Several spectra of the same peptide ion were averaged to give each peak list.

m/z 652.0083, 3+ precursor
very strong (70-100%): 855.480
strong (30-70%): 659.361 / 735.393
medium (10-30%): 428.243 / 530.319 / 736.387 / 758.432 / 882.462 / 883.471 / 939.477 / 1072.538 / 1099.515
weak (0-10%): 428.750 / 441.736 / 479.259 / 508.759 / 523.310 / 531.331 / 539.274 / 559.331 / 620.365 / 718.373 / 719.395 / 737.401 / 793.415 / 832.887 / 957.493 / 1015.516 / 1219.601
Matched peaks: 530.319 y4 | 659.361 y5 | 758.432 y6 | 855.480 y7 | 428.243 y7++ | 1015.516 y8 | 1072.538 y9 | 1219.601 y10 | 539.274 b5 | 735.393 b7 | 882.462 b8 | 441.736 b8++ | 939.477 b9 | 1099.515 b10 | 718.373 b7-NH3 | 620.365 int. PKPTPV | 428.750 y7++ M+1 | 531.331 y4 M+1 | 736.387 b7 M+1 | 737.401 b7 M+2
Shortlist:
* DPKPTPVFGC(cam)PVELELR, probability 0.99
Mods: carbamidomethylation on C10 | Calculated mass: 1953.0030 Da | Share of listed intensity explained: 87% | Order not shown by the fragments: D1-T5, P6-V7, L14-R17

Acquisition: The sample was taken from Zea mays. Fragmentation used: CID.